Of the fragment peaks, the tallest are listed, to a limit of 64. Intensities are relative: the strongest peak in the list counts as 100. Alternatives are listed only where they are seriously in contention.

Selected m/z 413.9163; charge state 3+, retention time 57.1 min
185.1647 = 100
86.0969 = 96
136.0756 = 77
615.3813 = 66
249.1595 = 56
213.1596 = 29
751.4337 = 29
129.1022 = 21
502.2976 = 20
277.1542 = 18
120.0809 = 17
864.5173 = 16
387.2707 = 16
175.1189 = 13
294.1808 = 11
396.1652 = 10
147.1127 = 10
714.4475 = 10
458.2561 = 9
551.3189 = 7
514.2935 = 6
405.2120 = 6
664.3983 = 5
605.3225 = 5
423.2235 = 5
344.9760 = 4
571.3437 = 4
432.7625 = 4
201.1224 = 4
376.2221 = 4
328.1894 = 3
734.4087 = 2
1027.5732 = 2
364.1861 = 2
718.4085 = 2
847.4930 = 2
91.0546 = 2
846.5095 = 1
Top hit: VLYLSLKEFK - confident, 99%
Modifications: none; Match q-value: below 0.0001
Fragment ions:
imm L/I: 86.0969
imm F: 120.0809
y1-H2O: 129.1022
imm Y: 136.0756
y1: 147.1127
a2: 185.1647
int. LS: 201.1224
b2: 213.1596
y2-NH3: 277.1542
y2: 294.1808
int. YLS: 364.1861
b3: 376.2221
y3-H2O: 405.2120
y3: 423.2235
y7^2: 432.7625
y8^2: 514.2935
y4: 551.3189
y5: 664.3983
y6-NH3: 734.4087
y6: 751.4337
y7-H2O: 846.5095
y7-NH3: 847.4930
y7: 864.5173
y8: 1027.5732

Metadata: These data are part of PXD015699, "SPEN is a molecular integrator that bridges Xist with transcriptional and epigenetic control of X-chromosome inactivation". Sample from Mus musculus. Experimental condition: material: nuclear extract; extract: GFP-trap immunoprecipitate. Cleaved with trypsin. Measured on Q Exactive HF-X (HCD).